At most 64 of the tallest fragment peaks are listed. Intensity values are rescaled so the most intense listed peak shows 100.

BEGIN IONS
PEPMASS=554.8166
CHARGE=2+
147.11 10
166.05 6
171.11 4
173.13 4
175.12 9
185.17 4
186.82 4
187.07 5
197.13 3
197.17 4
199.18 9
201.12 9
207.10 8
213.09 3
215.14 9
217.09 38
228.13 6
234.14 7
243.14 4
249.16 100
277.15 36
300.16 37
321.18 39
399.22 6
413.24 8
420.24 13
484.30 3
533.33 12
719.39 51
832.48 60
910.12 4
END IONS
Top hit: YLIGELVSSK
Certainty: almost certain
Modified residues: none | Formula: C51H85N11O16 | Calculated monoisotopic mass: 1107.6176 Da | Mass error: +1.0 ppm | Matched intensity: 75% | Bonds covered: 7 of 9 | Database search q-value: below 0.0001 | Neutral mass: 1107.619 Da | Order not shown by the fragments: Y1-L2, G4-E5
Fragment annotation:
| m/z | ion |
|---|---|
| 147.11 | y(1)+ |
| 234.14 | y(2)+ |
| 321.18 | y(3)+ |
| 420.24 | y(4)+ |
| 533.33 | y(5)+ |
| 719.39 | y(7)+ |
| 832.48 | y(8)+ |
| 277.15 | b(2)+ |
| 249.16 | a(2)+ |
| 171.11 | int IG |
| 187.07 | int GE |
| 300.16 | int IGE |
| 399.22 | int GELV |
| 413.24 | int LIGE |

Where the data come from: Species: Homo sapiens. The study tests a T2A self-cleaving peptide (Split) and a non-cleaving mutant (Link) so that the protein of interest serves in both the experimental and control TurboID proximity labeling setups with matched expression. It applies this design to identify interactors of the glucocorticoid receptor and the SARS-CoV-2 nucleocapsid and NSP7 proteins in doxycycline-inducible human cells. Experimental condition: material: cells; extract: streptavidin pull-down of biotinylated proteins. Digestion of the proteins employed trypsin. MS/MS acquired on Q Exactive HF. The software merged each recognised isotope cluster into one peak at charge 1.